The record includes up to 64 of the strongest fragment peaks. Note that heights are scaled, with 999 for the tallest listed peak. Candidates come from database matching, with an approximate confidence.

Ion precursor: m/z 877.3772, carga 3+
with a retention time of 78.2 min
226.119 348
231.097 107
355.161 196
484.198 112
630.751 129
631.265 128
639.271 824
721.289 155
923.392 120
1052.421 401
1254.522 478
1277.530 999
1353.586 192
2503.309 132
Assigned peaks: y(8) 1052.421 | y(10) 1277.530 | y(10)^2 639.271 | b(11) 1254.522 | b(12) 1353.586 | y(10)-NH3^2 630.751 | b(6)-H2O 721.289 | internal PQ 226.119 | internal TE 231.097 | internal PQE 355.161
Proposed peptide: ESEHQQITEGDVPQEEEETEMR
Confidence: 60%
Precursor neutral mass: 2629.110 Da

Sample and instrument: The sample was obtained from Caenorhabditis elegans. The sample: material: whole animals, neuronal proteins labelled by TurboID; genotype: pkc-1(nj3) loss of function; pan-neuronal TurboID; time: young adult; extract: streptavidin-enriched proteins, total peptides. The proteins were cleaved with trypsin. Instrument: Q Exactive HF (fragmentation by HCD).